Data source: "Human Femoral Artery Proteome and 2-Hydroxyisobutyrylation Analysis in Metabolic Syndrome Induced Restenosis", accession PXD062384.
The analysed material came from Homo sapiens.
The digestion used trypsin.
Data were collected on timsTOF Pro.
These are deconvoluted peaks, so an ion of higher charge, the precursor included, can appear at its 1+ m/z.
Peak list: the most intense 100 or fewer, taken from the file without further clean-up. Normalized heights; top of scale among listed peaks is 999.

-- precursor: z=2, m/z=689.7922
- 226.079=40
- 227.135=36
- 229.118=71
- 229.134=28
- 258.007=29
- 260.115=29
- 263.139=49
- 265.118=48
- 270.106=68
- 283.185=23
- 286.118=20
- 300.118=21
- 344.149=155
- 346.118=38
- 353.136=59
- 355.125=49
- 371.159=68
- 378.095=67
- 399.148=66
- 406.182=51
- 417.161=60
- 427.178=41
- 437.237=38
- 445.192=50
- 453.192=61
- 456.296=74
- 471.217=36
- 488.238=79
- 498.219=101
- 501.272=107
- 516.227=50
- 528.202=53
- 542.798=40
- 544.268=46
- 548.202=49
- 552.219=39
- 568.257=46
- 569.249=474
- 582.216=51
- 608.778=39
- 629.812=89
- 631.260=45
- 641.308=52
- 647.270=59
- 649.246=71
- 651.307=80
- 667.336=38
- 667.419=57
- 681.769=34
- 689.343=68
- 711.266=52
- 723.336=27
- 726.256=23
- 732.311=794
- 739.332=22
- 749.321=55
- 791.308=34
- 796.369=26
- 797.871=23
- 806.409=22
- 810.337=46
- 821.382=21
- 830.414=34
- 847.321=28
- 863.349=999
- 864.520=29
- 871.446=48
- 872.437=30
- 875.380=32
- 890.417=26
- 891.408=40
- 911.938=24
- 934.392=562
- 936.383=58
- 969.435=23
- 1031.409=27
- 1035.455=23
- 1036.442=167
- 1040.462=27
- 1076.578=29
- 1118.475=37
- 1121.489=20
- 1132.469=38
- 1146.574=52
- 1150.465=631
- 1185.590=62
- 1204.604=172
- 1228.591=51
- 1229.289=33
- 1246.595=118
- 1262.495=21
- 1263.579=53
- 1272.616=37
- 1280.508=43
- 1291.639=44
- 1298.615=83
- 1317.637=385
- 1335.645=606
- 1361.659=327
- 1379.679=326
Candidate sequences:
1) ISEDAM(+15.99)STASSTY	about even, 60%
Precursor neutral mass: 1377.570 Da
Annotation:
863.349  y8
934.392  y9
498.219  b5-H2O
488.238  a5
445.192  b4
516.227  b5
265.118  y2-H2O
427.178  b4-H2O
1031.409  y10-H2O